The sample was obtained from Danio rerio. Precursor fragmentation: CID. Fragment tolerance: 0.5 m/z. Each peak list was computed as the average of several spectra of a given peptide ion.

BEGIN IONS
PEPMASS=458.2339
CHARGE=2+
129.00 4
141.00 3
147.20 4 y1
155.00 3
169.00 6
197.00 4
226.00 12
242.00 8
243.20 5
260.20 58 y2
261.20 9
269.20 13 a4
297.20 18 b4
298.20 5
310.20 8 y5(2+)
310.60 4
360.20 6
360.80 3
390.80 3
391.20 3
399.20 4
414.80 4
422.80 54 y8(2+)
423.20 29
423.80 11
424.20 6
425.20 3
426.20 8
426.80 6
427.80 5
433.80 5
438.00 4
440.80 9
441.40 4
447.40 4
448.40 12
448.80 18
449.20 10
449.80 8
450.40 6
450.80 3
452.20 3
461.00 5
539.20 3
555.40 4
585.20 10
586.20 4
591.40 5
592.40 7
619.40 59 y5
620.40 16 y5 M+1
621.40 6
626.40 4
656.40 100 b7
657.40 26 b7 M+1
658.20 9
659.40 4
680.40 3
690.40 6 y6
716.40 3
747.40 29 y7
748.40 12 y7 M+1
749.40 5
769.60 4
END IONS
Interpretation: APGAPM(ox)DIK
Probability correct: 0.99
Competing matches: none close
Formula: C39H66N10O13S | Calculated monoisotopic mass: 914.4532 Da | Matched intensity: 56% | Bonds covered: 6 of 8 | Residues the ladder does not order: P5-D7